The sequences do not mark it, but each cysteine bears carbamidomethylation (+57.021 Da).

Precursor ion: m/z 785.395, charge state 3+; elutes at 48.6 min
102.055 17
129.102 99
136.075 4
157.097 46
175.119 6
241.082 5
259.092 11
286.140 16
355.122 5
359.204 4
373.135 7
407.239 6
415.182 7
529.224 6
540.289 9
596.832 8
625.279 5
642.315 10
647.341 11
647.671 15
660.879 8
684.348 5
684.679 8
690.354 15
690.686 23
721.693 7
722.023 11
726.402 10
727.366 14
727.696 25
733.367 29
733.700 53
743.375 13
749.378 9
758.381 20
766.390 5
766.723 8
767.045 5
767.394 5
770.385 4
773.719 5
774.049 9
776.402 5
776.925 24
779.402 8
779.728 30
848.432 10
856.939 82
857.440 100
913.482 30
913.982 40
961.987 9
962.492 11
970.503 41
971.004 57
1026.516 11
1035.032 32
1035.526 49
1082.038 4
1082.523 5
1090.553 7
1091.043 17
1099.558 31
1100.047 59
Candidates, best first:
  GVEENICTMKLHENIARPSR: almost certain
Modified residues: only the fixed ones | Molecular formula: C97H164N32O32S2 | Share of listed intensity explained: 75% | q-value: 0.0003 | Peptide ends: one end was not made by the enzyme
Matched peaks: 102.055 = immonium E, 129.102 = a2, 157.097 = b2, 175.119 = y1, 241.082 = int EE-H2O, 259.092 = int EE, 286.140 = b3, 359.204 = y3, 373.135 = int EEN, 407.239 = y7 2+, 415.182 = b4, 529.224 = b5, 540.289 = y9 2+, 596.832 = y10 2+, 625.279 = b6-NH3, 642.315 = b6, 660.879 = y11 2+, 690.354 = y17 3+, 690.686 = y17 3+ isotope, 726.402 = y12 2+, 733.367 = y18 3+, 733.700 = y18 3+ isotope, 766.390 = y19 3+, 766.723 = y19 3+ isotope, 776.925 = y13 2+, 779.728 = prec-NH3 3+, 848.432 = y14-NH3 2+, 856.939 = y14 2+, 857.440 = y14 2+ isotope, 913.482 = y15 2+, 913.982 = y15 2+ isotope, 961.987 = y16-NH3 2+, 962.492 = y16-NH3 2+ isotope, 970.503 = y16 2+, 971.004 = y16 2+ isotope, 1026.516 = y17-NH3 2+, 1035.032 = y17 2+, 1035.526 = y17 2+ isotope

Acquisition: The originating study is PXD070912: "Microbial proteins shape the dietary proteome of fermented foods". Sample conditions: material: tempeh; extract: SDS lysate, S-Trap tryptic peptides. Protease for the digest: trypsin. MS/MS on Orbitrap Exploris 480, fragmentation by HCD.